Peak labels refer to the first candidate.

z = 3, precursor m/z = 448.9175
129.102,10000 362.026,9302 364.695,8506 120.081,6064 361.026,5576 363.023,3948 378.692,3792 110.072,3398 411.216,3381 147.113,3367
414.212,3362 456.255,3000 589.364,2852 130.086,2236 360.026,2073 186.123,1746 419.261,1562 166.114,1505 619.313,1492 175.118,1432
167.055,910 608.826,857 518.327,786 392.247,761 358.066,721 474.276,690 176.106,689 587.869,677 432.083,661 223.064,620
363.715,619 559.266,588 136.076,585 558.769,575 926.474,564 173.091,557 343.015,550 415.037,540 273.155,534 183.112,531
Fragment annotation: 129.102 [y1-H2O]; 378.692 [b6^2]; 110.072 [imm H]; 147.113 [y1]; 414.212 [b7^2]; 456.255 [b4]; 589.364 [y6]; 130.086 [y1-NH3]; 419.261 [y4]; 619.313 [b5]; 518.327 [y5]; 363.715 [y7^2]; 136.076 [imm Y]; 926.474 [b8]; 273.155 [internal SGK]
Best candidate: AIRDYHAVSGKK - 0.99
Mods: none
Intensity explained: 42%
Backbone bonds with an ion: 6 of 11
Organism: Nasonia vitripennis
Neutral mass: 1343.731 Da
Residues whose order the peaks leave open: A1-D4, S9-K11

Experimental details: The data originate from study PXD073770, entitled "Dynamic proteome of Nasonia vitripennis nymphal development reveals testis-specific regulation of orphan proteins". Taxon: Nasonia vitripennis. The proteins had been digested by trypsin. Acquired on Q Exactive HF.